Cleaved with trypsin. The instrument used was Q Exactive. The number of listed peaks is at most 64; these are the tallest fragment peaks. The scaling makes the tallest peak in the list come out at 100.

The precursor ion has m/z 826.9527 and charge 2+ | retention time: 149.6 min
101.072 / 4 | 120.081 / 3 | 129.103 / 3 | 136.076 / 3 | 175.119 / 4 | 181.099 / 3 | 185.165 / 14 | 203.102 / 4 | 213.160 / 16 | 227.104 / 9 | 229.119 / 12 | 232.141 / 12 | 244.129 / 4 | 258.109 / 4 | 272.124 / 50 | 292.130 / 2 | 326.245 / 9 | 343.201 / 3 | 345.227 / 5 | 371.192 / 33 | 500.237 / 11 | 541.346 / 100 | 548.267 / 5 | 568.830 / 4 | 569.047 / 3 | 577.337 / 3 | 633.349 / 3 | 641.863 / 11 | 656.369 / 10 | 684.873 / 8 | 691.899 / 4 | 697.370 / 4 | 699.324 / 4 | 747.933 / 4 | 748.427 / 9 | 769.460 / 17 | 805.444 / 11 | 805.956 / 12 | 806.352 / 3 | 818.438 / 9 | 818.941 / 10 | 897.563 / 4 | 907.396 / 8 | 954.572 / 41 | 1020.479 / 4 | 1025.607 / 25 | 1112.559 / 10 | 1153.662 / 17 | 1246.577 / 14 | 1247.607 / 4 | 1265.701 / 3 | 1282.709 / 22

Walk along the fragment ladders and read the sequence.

Precursor (2+) at m/z 826.9527: neutral mass 1651.891 Da.

y ladder (C-terminus first), start = water + proton (19.018):
y1 175.119: +156.101 = R
y2 232.141: +57.022 = G
y3 345.227: +113.086 = L/I
y5 541.346: +196.119 = possibly P + V
y6 656.369: +115.023 = D
y7 769.460: +113.091 = L/I
y8 897.563: +128.103 = K
y9 954.572: +57.009 = G
y10 1025.607: +71.035 = A
y11 1153.662: +128.055 = Q
y12 1282.709: +129.047 = E
Whole peptide (MH+) minus the last y ion: 370.19 = residues not identified by this step

In the b series, reading runs from the N-terminus and begins at a proton (1.007):
b2 272.124: +271.117 = possibly D + R
b3 371.192: +99.068 = V
b4 500.237: +129.045 = E
b6 699.324: +199.087 = possibly A + Q
b? 1112.559: +413.235 = residues not identified by this step

These steps get as far as <271.117>VEQAGKLD<196.119>LGR, leaving the gaps open. Leu and Ile weigh the same, so both are written L.

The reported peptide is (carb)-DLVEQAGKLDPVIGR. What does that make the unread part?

The gap of 271.117 is (carb)-DL, calculated 271.117.
The gap of 196.119 is PV, calculated 196.121.
Peptide mass: 1651.889 Da (calculated).

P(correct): 85%
Fragment matches:
- immonium Q, 101.072
- y1+, 175.119
- internal LV-CO, 185.165
- internal LV, 213.160
- internal VE, 229.119
- y2+, 232.141
- a2+, 244.129
- internal EQ, 258.109
- b2+, 272.124
- a3+, 343.201
- y3+, 345.227
- b3+, 371.192
- b4+, 500.237
- y5+, 541.346
- b10-NH3++, 548.267
- y11-NH3++, 568.830
- y11++, 577.337
- y12-NH3++, 633.349
- y12++, 641.863
- y6+, 656.369
- b6+, 699.324
- y14++, 747.933
- y7+, 769.460
- prec-NH3++, 818.438
- prec-NH3++ iso1, 818.941
- y8+, 897.563
- y9+, 954.572
- y10+, 1025.607
- b10+, 1112.559
- y11+, 1153.662
- y12-NH3+, 1265.701
- y12+, 1282.709